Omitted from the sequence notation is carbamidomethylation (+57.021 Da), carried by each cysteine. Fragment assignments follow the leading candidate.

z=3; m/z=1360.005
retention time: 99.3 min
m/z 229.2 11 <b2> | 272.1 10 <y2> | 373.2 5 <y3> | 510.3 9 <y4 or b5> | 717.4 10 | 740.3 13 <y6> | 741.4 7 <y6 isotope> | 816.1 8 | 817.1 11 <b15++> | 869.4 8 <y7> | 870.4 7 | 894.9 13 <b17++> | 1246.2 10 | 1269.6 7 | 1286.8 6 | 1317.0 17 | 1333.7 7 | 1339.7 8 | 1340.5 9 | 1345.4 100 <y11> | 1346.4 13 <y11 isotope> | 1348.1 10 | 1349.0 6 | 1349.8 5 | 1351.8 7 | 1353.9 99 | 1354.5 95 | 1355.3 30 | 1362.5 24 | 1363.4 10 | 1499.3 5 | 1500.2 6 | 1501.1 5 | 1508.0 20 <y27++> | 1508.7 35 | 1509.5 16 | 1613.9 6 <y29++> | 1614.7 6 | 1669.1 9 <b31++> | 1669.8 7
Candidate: EVLPASPRPDQ[Deamidated]SRPTGVPTPTSVLSCPSYEEVMHTPR via the M+2 peak
Conf.: more likely than not
Competing matches: EVLPASPRPDQSRPTGVPTPTSVLSCPSYEEVMHTPR via the M+3 peak [less likely]
Observed mass: 4076.993 Da (M+2 peak)

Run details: Cleaved with trypsin. Fragmentation was carried out by HCD. The fragment scans are low resolution (about ±0.5 m/z).